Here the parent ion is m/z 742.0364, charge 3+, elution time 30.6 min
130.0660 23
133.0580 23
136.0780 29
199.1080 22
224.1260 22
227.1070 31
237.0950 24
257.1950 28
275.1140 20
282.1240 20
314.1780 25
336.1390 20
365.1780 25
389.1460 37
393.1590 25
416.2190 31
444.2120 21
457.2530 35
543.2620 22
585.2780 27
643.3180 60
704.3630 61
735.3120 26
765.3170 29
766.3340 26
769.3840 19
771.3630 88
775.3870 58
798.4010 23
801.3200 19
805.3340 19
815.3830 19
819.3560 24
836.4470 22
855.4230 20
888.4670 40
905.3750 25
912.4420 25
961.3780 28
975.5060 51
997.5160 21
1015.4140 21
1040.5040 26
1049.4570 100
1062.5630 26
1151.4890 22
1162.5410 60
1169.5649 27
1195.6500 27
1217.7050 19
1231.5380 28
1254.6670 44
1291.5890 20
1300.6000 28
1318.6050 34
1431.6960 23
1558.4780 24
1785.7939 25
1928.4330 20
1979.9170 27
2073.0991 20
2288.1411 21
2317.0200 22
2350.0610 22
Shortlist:
#1 DPSTLEQYDLSSLAKSEGGLGG: fairly confident, 90%
Modified residues: none; Chemical formula: C94H150N24O38; Calculated mass: 2223.0543 Da; Bonds covered: 10 of 21; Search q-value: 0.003; Source protein: Cation-independent mannose-6-phosphate receptor (IGF2R, P11717); Residues: 771-792; Residues the ladder does not order: D1-T4, L5-E6, Y8-D9, K15-L20
Matched peaks:
y2: 133.0580
immonium Y: 136.0780
internal-AKSE: 416.2190
b6: 643.3180
y8: 704.3630
b7: 771.3630
y9: 775.3870
y10: 888.4670
y18++: 912.4420
y11: 975.5060
y20-H2O++: 997.5160
b9: 1049.4570
y12: 1062.5630
b10: 1162.5410
b11-H2O: 1231.5380
b12-H2O: 1318.6050
b13-H2O: 1431.6960

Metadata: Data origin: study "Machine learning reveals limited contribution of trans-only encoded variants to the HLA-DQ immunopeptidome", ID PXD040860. The sample was obtained from Homo sapiens. Experimental condition: run type: fraction series; strain: IHW09004; material: HLA-homozygous B lymphoblastoid cells; medium: RPMI with 15% fetal bovine serum and sodium pyruvate; extract: HLA-DQ-bound peptides (SPVL3 antibody affinity eluate); fraction: RP-HPLC fraction 23. No protease step here; the peptides were measured undigested. The spectra were recorded on TripleTOF 5600.